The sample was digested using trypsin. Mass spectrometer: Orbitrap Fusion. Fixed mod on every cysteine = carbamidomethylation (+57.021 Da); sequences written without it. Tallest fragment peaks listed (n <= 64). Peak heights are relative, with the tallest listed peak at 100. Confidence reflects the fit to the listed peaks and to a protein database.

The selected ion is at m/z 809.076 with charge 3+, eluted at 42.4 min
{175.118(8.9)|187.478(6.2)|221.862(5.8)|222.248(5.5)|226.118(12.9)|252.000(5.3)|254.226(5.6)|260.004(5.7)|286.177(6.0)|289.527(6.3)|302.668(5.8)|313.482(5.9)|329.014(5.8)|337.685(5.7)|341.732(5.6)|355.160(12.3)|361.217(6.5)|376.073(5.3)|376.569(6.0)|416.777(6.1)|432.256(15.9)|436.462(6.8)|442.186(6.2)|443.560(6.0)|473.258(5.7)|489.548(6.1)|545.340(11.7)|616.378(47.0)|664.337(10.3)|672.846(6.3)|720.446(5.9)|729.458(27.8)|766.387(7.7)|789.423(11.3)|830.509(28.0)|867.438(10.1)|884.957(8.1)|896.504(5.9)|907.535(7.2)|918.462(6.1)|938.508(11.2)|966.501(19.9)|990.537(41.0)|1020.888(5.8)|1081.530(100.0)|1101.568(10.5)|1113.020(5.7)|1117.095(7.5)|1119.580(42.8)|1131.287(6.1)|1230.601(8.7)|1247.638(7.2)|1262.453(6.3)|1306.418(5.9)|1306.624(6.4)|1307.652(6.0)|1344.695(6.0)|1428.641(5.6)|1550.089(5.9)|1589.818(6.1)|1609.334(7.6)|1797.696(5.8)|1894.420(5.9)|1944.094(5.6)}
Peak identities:
y1 +R: 175.118
y3 +SV: 361.217
y4 +A: 432.256
y5 +L: 545.340
y6 +A: 616.378
y7 +I: 729.458
y8 +T: 830.509
y9 +C: 990.537
y10 +E: 1119.580
y11 +Q: 1247.638
y12 +P: 1344.695
y12++: 672.846
b6: 766.387
b7 +T: 867.438
b8 +V: 966.501
b9 +D: 1081.530
y10-H2O: 1101.568
y12-NH3++: 664.337
a8: 938.508
internal PQ: 226.118
internal TIA: 286.177
internal PQE: 355.160
Likeliest peptide: YEGRLFTVDPQECTIALASVR - confident
Mods: only the fixed ones
Molecular formula: C106H169N29O34S
Calculated monoisotopic mass: 2424.2107 Da
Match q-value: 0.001
Residues whose order the peaks leave open: Y1-F6, S19-V20